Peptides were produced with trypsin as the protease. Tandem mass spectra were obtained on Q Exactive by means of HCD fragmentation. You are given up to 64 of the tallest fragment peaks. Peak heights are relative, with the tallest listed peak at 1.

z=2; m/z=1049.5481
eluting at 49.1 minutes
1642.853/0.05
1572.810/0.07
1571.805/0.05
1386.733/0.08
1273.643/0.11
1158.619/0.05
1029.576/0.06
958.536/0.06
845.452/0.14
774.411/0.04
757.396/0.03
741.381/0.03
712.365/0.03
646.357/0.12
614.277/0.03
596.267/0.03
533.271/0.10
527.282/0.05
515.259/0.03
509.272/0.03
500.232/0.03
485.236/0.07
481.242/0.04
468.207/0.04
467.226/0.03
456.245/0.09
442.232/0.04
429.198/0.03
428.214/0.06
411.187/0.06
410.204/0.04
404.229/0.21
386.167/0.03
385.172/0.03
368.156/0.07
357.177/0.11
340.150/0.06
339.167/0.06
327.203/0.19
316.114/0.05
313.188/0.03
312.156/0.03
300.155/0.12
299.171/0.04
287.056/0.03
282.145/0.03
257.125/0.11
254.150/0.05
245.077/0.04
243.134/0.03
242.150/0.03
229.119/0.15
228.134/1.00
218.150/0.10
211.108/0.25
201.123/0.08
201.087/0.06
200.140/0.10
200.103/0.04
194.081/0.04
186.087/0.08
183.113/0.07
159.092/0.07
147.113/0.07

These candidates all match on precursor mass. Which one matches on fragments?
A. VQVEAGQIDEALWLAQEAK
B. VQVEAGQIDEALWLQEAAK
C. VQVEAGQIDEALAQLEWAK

Answer: C
b and y ion matches: 15 for A, 15 for B and 19 for C.

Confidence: 0.99
Ion assignments: y1 (147.113), imm(W) (159.092), int. GQ (186.087), int. AQ (200.103), a2 (200.140), int. EA (201.087), y2-NH3 (201.123), b2-NH3 (211.108), y2 (218.150), b2 (228.134), int. VE (229.119), int. QI (242.150), int. LE (243.134), int. DE (245.077), int. AGQ (257.125), int. VEA-H2O (282.145), int. GQI (299.171), int. VEA (300.155), int. LAQ (313.188), int. DEA (316.114), b3 (327.203), int. QVE-H2O (339.167), int. QVE (357.177), int. EAGQ (386.167), y3 (404.229), int. QVEA (428.214), int. IDEA (429.198), int. AQLE (442.232), b4 (456.245), b5-H2O (509.272), y4-H2O (515.259), b5 (527.282), y4 (533.271), y5 (646.357), b7 (712.365), y6-NH3 (757.396), y6 (774.411), y7 (845.452), y8 (958.536), y9 (1029.576), y10 (1158.619), y11 (1273.643), y12 (1386.733), y14 (1571.805), y14 isotope (1572.810), y15 (1642.853)